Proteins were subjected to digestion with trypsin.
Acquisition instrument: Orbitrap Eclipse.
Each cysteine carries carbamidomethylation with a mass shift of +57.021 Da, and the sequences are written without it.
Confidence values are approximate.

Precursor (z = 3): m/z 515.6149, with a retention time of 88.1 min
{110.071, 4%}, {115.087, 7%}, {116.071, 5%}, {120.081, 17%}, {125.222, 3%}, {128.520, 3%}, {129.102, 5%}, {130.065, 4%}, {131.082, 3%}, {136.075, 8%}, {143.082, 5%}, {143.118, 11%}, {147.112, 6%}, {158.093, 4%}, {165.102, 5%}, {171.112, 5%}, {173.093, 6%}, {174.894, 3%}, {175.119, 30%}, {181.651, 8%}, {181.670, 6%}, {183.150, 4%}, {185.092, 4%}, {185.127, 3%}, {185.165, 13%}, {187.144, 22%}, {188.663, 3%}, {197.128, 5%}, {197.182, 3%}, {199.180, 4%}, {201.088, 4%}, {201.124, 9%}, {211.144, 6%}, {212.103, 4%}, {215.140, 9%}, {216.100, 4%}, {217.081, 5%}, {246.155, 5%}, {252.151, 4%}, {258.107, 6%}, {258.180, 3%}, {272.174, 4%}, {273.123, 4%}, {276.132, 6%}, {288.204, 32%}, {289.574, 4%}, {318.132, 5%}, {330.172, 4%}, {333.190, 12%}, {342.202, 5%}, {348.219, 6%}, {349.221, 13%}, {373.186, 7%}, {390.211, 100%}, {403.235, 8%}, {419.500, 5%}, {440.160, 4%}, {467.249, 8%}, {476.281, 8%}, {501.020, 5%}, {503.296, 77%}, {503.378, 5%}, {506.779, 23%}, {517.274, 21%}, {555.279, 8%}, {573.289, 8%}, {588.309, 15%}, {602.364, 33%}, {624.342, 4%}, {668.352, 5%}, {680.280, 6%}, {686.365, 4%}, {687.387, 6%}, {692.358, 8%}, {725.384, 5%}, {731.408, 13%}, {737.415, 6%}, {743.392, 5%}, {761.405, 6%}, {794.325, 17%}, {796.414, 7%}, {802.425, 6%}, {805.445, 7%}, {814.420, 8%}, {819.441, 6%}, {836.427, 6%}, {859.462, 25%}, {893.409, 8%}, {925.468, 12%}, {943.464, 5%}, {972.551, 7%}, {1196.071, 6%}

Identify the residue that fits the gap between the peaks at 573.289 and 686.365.
The observed gap, 113.076, agrees with the residue mass of leucine or isoleucine (L/I), 113.084.

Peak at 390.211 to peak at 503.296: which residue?
The gap is 113.085, which matches leucine or isoleucine (L/I), residue mass 113.084.

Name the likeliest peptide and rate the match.
AATTDLLGAEVIGSAR (prob. 0.99)

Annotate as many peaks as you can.
115.09 a2; 143.08 b2; 143.12 internal-LG-CO; 158.09 y1-NH3; 171.11 internal-LG; 173.09 internal-AT; 175.12 y1; 201.09 internal-AE; 216.10 internal-GSA; 217.08 internal-TD; 246.16 y2; 252.15 y5^2+; 258.11 internal-GAE; 318.13 internal-TTD; 333.19 y3; 342.20 internal-DLL; 373.19 y4-NH3; 390.21 y4; 503.30 y5; 555.28 b6-H2O; 573.29 b6; 602.36 y6; 668.35 b7-H2O; 686.37 b7; 725.38 b8-H2O; 731.41 y7; 743.39 b8; 796.41 b9-H2O; 814.42 b9; 859.46 y9; 925.47 b10-H2O; 943.46 b10; 972.55 y10

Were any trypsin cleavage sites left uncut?
No missed cleavages.

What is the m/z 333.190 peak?
m/z 333.190 corresponds to y3, i.e. the last 3 residues (SAR), charge 1+.